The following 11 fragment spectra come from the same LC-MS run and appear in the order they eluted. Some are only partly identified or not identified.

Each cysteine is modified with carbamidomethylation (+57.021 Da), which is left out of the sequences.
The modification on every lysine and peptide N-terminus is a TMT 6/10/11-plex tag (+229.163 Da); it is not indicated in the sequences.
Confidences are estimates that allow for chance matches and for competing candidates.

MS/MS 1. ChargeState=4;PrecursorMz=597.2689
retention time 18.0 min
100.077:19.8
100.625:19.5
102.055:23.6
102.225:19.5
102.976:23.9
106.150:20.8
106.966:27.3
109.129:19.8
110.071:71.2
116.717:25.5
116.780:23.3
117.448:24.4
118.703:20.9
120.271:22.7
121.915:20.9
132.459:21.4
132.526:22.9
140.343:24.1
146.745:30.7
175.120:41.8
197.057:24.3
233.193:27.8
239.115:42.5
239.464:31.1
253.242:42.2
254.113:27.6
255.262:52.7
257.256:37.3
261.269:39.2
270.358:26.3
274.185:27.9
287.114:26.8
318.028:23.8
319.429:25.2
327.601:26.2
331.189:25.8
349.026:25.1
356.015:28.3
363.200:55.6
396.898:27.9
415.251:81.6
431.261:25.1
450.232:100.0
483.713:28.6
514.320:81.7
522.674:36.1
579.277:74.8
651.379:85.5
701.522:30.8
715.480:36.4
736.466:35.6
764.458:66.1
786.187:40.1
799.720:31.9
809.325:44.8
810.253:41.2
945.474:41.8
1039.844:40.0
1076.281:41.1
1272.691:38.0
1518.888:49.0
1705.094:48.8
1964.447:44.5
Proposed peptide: no peptide assigned
Precursor neutral mass: 2385.046 Da

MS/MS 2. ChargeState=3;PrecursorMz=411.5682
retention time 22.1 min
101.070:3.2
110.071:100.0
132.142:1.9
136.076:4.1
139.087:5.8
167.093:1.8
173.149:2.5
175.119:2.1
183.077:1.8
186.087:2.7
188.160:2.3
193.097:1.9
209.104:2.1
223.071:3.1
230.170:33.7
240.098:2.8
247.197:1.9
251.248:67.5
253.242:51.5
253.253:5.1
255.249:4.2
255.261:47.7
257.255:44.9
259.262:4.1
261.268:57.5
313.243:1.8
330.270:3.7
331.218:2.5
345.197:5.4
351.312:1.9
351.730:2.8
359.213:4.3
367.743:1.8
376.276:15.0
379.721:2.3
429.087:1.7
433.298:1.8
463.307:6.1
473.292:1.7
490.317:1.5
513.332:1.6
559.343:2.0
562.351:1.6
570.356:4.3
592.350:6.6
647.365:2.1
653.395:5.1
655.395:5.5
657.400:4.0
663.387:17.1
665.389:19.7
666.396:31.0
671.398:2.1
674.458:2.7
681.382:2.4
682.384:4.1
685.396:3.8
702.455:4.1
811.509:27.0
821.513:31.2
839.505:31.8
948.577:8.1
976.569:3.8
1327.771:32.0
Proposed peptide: no reliable match
Precursor neutral mass: 1231.683 Da

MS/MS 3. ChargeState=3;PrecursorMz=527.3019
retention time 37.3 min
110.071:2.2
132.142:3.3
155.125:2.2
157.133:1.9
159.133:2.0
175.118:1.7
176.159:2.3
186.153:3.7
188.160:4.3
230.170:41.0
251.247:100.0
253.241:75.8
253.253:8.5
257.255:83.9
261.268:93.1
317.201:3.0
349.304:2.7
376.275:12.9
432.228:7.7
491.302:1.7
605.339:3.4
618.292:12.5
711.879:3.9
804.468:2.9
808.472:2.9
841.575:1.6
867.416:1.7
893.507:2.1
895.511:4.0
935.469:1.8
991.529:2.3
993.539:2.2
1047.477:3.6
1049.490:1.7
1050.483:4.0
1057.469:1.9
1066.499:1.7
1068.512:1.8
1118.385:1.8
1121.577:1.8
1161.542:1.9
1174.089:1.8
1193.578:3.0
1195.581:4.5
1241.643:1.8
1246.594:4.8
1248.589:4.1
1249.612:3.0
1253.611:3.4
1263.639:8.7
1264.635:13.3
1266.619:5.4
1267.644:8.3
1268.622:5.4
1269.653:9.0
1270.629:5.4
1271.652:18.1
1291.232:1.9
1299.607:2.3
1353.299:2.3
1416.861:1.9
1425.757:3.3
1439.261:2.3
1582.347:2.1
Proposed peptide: SDADKNDK
Confidence: 90%
Share of listed intensity explained: 13%; Precursor neutral mass: 1578.884 Da
Ion assignments: {"230.170": "tag ion", "376.275": "y1", "618.292": "b4", "432.228": "b2", "605.339": "y3", "317.201": "b1", "491.302": "y2"}

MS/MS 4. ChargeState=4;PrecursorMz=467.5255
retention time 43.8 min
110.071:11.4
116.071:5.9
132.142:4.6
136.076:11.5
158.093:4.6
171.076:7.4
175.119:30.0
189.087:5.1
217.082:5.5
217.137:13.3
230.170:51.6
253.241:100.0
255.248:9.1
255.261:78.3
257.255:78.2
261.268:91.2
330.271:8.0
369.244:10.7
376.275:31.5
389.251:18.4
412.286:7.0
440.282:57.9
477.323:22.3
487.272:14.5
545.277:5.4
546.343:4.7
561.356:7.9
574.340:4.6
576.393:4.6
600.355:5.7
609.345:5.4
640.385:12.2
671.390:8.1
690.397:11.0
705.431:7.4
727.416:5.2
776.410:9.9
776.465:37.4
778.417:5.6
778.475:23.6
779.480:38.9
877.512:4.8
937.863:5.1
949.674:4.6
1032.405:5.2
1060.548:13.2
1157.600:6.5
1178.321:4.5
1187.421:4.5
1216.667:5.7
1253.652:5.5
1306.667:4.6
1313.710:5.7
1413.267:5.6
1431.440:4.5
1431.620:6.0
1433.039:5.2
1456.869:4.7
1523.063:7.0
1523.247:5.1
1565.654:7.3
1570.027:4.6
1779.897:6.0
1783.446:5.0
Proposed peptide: RAPPPEKEDTIR
Confidence: 85%
Share of listed intensity explained: 19%; Precursor neutral mass: 1866.073 Da
Ion assignments: {"440.282": "b2-NH3", "230.170": "tag ion", "175.119": "y1", "389.251": "y3", "487.272": "y6-NH3++", "1313.710": "y9", "1216.667": "y8", "877.512": "b6", "158.093": "y1-NH3"}

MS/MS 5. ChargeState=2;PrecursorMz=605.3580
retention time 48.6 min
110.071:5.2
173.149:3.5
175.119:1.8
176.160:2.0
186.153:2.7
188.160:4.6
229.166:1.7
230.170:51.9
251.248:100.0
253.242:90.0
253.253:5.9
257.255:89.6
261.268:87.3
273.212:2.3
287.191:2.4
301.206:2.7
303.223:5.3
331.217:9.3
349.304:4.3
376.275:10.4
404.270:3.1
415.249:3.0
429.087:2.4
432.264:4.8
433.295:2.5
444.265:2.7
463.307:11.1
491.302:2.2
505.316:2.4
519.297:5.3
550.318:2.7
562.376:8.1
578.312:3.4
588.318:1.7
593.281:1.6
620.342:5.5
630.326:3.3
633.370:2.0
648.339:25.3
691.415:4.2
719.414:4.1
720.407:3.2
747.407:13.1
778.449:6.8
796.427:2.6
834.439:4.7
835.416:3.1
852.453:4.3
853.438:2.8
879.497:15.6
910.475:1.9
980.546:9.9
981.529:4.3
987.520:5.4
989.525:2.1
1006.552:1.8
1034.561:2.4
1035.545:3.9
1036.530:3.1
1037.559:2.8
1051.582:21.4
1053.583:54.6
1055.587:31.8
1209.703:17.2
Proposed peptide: TTSEVSK
Confidence: 90%
Share of listed intensity explained: 26%; Precursor neutral mass: 1208.701 Da
Ion assignments: {"230.170": "tag ion", "648.339": "b4", "1209.703": "parent", "879.497": "y6", "747.407": "b5", "463.307": "y2", "376.275": "y1", "331.217": "b1", "562.376": "y3", "778.449": "y5", "620.342": "a4", "303.223": "a1", "519.297": "b3", "432.264": "b2", "834.439": "b6", "691.415": "y4", "719.414": "a5", "630.326": "b4-H2O", "404.270": "a2", "491.302": "a3"}

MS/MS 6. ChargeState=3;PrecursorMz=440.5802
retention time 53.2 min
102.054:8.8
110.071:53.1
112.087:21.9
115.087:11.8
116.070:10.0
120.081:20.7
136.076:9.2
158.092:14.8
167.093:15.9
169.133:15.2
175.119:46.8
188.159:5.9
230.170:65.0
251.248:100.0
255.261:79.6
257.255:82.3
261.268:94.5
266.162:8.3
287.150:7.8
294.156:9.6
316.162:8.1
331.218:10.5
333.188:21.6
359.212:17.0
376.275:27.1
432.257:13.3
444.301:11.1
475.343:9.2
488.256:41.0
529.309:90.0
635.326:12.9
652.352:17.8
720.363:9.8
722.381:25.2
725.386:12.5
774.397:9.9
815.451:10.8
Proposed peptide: EEFRPVASR
Confidence: 98%
Share of listed intensity explained: 40%; From protein: Dynein heavy chain, axonemal (MGAL_10B085544, A0A8B6FT09); Precursor neutral mass: 1318.719 Da
Ion assignments: {"529.309": "y5", "230.170": "tag ion", "175.119": "y1", "488.256": "b2", "112.087": "imm R-NH3", "333.188": "y3", "120.081": "imm F", "359.212": "b1", "158.092": "y1-NH3", "432.257": "y4", "635.326": "b3", "815.451": "y7-NH3", "331.218": "a1", "774.397": "b4-NH3", "102.054": "imm E", "316.162": "y3-NH3"}

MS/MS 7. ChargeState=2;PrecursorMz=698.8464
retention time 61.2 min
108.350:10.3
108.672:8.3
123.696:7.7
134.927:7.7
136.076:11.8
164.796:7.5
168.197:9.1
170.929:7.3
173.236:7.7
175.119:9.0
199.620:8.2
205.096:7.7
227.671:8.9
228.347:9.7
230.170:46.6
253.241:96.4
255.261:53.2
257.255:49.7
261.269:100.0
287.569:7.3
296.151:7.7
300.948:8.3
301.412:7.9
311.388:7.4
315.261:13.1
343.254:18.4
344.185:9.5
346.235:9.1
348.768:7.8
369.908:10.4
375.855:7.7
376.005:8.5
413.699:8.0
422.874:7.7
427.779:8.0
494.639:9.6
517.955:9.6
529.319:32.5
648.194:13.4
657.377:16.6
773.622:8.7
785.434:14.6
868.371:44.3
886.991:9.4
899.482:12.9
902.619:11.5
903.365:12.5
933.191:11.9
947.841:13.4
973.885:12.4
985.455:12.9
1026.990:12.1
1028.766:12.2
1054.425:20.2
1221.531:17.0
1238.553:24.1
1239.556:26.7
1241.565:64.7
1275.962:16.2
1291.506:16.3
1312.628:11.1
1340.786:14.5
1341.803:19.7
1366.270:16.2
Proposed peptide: LADQQNYCR
Confidence: 75%
Precursor neutral mass: 1395.678 Da
Ion assignments: {"230.170": "tag ion", "868.371": "y6", "529.319": "b3", "1054.425": "y8", "343.254": "b1", "657.377": "b4", "785.434": "b5", "315.261": "a1", "899.482": "b6", "136.076": "imm Y", "175.119": "y1"}

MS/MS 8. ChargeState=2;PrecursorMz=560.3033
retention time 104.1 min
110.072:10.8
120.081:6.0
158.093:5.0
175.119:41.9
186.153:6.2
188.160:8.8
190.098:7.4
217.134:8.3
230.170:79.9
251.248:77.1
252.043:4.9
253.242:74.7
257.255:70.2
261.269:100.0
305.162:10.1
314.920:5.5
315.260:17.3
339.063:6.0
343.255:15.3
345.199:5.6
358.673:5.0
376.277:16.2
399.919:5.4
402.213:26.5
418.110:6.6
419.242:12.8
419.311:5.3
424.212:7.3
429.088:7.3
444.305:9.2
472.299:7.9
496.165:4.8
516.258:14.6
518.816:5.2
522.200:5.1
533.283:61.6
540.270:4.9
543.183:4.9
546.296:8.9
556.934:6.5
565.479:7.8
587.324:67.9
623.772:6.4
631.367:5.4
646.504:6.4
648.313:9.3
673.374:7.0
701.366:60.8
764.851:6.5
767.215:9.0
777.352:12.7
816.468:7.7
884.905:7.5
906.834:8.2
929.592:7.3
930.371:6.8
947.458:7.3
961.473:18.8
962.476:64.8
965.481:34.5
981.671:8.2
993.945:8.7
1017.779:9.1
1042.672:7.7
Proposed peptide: IEDNPFR
Confidence: 70%
Precursor neutral mass: 1118.592 Da
Ion assignments: {"230.170": "tag ion", "587.324": "b3", "533.283": "y4", "701.366": "b4", "175.119": "y1", "402.213": "y3-NH3", "315.260": "a1", "343.255": "b1", "516.258": "y4-NH3", "419.242": "y3", "777.352": "y6", "305.162": "y2-NH3", "648.313": "y5", "444.305": "a2", "472.299": "b2", "673.374": "a4", "120.081": "imm F", "158.093": "y1-NH3"}

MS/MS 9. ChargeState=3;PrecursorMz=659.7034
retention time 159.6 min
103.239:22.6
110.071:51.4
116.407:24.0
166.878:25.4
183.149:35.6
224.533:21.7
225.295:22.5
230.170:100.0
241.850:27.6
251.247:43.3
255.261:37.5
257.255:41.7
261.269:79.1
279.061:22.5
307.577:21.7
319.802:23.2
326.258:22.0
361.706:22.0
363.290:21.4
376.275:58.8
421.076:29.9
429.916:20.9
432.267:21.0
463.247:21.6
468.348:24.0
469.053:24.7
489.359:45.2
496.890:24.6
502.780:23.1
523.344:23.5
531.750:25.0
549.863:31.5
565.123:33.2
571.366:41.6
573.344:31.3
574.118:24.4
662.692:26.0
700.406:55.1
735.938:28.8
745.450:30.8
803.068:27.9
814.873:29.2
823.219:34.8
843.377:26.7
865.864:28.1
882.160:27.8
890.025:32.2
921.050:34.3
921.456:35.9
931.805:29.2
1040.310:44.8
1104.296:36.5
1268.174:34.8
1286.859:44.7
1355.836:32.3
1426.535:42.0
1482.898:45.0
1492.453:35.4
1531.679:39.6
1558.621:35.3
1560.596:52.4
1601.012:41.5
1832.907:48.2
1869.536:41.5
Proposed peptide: none found
Precursor neutral mass: 1976.088 Da

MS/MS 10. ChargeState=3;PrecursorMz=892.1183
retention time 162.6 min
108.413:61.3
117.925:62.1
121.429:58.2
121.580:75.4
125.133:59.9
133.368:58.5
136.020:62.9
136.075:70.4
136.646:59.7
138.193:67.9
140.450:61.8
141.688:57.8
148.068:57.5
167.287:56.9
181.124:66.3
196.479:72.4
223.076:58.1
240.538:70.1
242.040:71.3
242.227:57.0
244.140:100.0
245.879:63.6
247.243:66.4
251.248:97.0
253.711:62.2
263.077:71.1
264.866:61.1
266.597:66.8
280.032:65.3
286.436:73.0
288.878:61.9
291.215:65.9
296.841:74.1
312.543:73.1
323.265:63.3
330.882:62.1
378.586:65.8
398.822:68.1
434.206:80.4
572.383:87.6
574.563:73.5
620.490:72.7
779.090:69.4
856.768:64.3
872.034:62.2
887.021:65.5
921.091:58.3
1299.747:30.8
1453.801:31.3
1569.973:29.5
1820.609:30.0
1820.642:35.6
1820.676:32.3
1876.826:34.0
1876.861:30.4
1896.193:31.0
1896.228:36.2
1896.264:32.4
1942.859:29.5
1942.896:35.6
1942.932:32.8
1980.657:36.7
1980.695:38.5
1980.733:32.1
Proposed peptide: unknown
Precursor neutral mass: 2673.333 Da

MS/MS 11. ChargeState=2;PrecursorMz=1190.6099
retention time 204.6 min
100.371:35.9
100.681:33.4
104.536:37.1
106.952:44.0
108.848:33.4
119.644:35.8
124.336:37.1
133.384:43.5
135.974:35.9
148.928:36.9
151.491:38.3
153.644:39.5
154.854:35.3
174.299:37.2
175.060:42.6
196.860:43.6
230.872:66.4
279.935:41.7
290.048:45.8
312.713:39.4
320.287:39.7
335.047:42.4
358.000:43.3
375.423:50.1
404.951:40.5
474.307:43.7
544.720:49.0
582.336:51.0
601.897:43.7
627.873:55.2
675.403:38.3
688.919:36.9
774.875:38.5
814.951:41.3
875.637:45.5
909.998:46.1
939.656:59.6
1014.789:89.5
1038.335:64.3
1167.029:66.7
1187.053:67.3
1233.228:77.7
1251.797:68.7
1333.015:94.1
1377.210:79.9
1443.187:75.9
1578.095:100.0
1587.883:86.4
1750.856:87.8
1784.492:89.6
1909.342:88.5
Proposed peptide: none found
Precursor neutral mass: 2379.205 Da

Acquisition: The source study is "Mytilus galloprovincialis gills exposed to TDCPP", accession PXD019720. Source species: Mytilus galloprovincialis. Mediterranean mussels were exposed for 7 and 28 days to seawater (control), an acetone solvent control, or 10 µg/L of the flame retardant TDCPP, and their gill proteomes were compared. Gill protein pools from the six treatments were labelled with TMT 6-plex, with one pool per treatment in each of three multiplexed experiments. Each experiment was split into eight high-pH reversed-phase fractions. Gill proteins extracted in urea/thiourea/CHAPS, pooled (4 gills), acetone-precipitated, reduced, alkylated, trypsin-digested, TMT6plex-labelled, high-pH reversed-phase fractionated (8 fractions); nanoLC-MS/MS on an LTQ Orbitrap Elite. Sample conditions: run type: fraction series; material: gills; mixed conditions: control, solvent control (acetone) and TDCPP 10 µg/L at 7 and 28 days; extract: high pH reversed-phase peptide fraction; fraction: fraction 3. Protease used: trypsin. Mass spectrometer: LTQ Orbitrap Elite.